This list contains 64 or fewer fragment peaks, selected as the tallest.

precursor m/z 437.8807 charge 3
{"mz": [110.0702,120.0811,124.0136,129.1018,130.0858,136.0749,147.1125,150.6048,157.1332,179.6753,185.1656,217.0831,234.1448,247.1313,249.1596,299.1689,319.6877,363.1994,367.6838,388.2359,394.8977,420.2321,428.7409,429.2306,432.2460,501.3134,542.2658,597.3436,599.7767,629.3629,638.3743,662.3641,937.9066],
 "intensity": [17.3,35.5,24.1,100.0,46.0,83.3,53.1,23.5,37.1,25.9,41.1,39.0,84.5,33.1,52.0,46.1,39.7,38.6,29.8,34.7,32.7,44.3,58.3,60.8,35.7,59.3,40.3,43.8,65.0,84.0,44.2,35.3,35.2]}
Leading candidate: IDEDNSHLVNR (near certain, 99%)
Elemental formula: C53H86N18O21
Theoretical neutral mass: 1310.6215 Da
Error: -0.9 ppm
Share of listed intensity explained: 25%
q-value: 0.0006
Order not shown by the fragments: E3-D4, V9-R11
Peaks accounted for: 110.0702 (Imm-H), 319.6877 (y5^2), 363.1994 (y6^2), 388.2359 (y3), 420.2321 (y7^2), 501.3134 (y4), 542.2658 (y9^2), 599.7767 (y10^2), 638.3743 (y5)

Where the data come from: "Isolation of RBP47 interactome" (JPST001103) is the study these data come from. Material from Arabidopsis thaliana was analysed. The sample: material: leaf; extract: anti-GFP immunoprecipitate, on-bead tryptic digest. The proteins were cleaved with trypsin. Measurements were performed with LTQ Orbitrap as the instrument.